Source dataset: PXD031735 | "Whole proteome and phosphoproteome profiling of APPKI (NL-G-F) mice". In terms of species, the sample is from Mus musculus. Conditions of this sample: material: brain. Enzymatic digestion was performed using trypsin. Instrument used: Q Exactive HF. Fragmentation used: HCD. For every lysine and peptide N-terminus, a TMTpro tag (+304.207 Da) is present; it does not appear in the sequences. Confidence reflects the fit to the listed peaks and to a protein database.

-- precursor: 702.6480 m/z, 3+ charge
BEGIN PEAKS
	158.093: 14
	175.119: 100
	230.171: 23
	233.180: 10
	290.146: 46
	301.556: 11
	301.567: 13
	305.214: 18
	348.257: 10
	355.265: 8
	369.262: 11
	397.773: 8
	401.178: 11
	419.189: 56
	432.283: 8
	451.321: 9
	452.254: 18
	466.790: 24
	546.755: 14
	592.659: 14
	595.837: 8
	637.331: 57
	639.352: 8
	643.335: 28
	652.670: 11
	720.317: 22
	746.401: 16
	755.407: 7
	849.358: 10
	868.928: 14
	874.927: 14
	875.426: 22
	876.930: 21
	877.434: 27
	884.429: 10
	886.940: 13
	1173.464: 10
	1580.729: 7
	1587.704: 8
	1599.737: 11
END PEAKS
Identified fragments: 158.093 -> y1-NH3 | 175.119 -> y1 | 290.146 -> y2 | 305.214 -> tag ion | 369.262 -> b1^2+ | 397.773 -> b2^2+ | 401.178 -> y3-H2O | 419.189 -> y3 | 432.283 -> b3-H3PO4^2+ | 720.317 -> y6 | 849.358 -> y7
Peptide matches:
1. KGS(ph)S(ph)EESVDEDR [almost certain, 99%]
Calculated mass: 2104.9212 Da; Precursor error: +0.5 ppm; Intensity explained: 41%; Protein's organism: Mus musculus; Order not shown by the fragments: S3-E5, S7-D9